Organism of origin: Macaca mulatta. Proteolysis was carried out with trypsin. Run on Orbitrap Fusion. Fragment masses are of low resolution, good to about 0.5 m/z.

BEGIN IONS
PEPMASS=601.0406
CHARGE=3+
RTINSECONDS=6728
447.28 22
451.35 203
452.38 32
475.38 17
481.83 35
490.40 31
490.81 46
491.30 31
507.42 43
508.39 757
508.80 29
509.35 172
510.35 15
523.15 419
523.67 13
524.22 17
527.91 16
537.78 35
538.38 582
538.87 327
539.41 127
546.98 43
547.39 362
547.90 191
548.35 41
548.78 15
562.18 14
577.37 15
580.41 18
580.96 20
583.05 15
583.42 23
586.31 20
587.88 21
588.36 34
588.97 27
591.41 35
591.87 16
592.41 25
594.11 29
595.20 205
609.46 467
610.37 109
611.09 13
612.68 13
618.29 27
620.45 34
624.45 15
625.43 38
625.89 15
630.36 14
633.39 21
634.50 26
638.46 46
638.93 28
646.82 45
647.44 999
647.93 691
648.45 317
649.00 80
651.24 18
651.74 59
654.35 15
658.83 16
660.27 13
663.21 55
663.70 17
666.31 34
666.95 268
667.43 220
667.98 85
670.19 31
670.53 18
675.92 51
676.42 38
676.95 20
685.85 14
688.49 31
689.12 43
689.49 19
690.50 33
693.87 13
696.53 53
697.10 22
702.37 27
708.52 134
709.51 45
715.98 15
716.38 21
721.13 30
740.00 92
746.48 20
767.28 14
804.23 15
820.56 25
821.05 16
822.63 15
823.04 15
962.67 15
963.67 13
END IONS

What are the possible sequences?
(+304.21)-AVTGIFSLVTGK(+304.21)
Chance of being right: 0.99

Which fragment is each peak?
451.35 y1, 508.39 y2, 609.46 y3, 708.52 y4, 633.39 b4, 746.48 b5, 547.39 b8 2+, 647.44 b10 2+, 538.38 b8-H2O 2+, 666.95 b11-H2O 2+, 595.20 prec-H2O 3+, 452.38 y1 13C, 610.37 y3 13C, 709.51 y4 13C

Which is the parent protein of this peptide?
Glutamine-dependent NAD(+) synthetase (NADSYN1, A0A5F7ZW03), residues 461 to 472.

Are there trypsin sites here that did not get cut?
None.